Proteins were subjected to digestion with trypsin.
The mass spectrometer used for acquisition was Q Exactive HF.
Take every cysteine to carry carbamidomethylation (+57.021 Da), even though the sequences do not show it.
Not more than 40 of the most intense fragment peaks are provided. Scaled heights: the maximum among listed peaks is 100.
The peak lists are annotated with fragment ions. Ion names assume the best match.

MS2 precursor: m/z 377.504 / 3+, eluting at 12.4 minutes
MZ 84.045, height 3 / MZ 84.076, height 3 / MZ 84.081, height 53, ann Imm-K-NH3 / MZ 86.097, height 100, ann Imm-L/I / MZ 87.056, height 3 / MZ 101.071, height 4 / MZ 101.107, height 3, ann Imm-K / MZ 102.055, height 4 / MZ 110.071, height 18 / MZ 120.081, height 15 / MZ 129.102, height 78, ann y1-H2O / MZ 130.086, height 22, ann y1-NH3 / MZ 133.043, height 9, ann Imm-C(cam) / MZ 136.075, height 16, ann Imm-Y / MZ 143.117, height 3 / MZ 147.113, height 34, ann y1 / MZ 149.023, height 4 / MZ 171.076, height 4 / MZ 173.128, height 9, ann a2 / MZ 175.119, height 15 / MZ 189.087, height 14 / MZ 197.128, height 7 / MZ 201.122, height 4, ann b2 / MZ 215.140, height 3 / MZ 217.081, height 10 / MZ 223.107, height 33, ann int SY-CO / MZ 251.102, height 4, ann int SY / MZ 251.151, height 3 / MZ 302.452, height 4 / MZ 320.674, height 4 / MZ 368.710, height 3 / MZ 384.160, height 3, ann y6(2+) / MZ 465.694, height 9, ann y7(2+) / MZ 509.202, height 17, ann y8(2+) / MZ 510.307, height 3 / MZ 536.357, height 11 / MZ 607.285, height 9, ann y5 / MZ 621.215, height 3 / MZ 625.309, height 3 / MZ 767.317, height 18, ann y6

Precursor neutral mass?
With 1.00728 as the proton mass, (m/z − 1.00728) × 3 = 1129.490 Da.

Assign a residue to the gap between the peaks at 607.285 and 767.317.
The match is cysteine (C) with carbamidomethylation: gap 160.032, residue mass 160.031.

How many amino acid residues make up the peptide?
Its length is 9 residues.

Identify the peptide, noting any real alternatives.
LSYCGKCDK
Assignment confidence: 0.99

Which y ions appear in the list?
y1, y5, y6, y7 and y8.

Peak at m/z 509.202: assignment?
The peak at m/z 509.202 is y8(2+): the last 8 residues (SYCGKCDK), charge 2+.

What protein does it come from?
Kazal-like domain-containing protein (A0A7M7QMC3), residues 365 to 373; number of other genes with the same peptide: 3.